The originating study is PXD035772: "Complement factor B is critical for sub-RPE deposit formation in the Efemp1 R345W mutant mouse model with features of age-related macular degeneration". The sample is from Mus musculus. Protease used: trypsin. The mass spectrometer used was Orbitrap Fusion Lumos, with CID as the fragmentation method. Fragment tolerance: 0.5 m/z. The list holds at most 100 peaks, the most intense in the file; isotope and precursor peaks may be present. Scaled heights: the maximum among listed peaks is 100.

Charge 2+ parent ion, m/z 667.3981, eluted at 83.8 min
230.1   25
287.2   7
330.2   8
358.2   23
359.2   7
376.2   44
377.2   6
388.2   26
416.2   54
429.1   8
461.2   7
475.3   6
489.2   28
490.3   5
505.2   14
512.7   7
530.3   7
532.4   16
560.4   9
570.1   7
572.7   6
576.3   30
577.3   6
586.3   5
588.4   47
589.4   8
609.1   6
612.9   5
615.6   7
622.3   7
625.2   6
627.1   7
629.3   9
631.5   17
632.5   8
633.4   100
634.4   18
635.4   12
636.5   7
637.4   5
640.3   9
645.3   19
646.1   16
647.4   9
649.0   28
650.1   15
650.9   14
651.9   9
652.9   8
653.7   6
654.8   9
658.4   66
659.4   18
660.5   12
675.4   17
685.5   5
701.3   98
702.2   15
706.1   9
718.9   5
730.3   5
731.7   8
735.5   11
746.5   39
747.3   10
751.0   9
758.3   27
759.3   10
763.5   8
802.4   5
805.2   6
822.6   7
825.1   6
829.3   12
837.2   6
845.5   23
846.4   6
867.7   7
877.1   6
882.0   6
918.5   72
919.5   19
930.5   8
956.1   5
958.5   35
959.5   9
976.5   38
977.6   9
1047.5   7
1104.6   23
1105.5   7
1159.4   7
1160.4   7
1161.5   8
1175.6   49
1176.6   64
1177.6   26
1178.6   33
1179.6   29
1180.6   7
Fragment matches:
330.2: a1
358.2: b1
376.2: y1
377.2: y1 13C
461.2: a2
489.2: b2
490.3: b2 13C
505.2: y2
560.4: a3
576.3: y3
577.3: y3 13C
588.4: b3
589.4: b3 13C
658.4: precursor-H2O 2+
675.4: y4
746.5: y5
747.3: y5 13C
758.3: b5
759.3: b5 13C
829.3: b6
845.5: y6
846.4: y6 13C
930.5: a7
958.5: b7
976.5: y7
977.6: y7 13C
Match: (tmt)-QMVAVAEK(tmt) (prob. 0.99)
Mods: a TMT 6/10/11-plex tag on the N-terminus and a TMT 6/10/11-plex tag on K8; Elemental formula: C53[13C]8H106N12[15N]2O16S; Calculated monoisotopic mass: 1332.7841 Da; Precursor mass error: -1.8 ppm; Share of listed intensity explained: 31%; Backbone bonds with an ion: 7 of 7; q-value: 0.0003; Measured neutral mass: 1332.782 Da; Order not fixed by the main ion series: none